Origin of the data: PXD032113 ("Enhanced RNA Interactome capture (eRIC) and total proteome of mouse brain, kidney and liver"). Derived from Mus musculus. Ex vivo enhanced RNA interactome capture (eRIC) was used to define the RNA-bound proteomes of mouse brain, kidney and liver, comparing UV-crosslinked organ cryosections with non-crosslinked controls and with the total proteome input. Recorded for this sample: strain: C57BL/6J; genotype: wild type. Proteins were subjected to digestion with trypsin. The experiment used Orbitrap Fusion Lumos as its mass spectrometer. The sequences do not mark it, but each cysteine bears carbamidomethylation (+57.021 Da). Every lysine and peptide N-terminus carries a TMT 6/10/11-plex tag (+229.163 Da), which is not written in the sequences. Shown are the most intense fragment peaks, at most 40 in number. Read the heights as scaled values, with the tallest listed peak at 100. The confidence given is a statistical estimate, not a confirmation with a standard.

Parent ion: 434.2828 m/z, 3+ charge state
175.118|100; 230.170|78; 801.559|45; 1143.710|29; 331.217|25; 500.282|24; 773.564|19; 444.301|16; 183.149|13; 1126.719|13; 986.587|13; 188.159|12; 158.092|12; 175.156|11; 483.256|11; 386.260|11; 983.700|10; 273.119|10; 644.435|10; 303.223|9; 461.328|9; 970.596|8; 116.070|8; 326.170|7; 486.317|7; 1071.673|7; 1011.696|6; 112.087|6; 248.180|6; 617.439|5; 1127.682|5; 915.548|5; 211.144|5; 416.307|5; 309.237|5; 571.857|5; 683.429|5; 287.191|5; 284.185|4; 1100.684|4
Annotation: 175.118 [y1+], 500.282 [y4+], 444.301 [b2+], 801.559 [b3+], 1011.696 [b5+], 1126.719 [b6+], 158.092 [y1-NH3+], 273.119 [y2-NH3+], 483.256 [y4-NH3+], 416.307 [a2+], 773.564 [a3+], 983.700 [a5+], 183.149 [internal-PL-CO], 211.144 [internal-PL], 326.170 [internal-PLD], 683.429 [internal-KPLD], 112.087 [imm R-NH3], 230.170 [tag ion]
Candidate: ITKPLDR [toss-up, 55%]; TLKPEVR [long shot, 5%]
Measured neutral mass: 1299.827 Da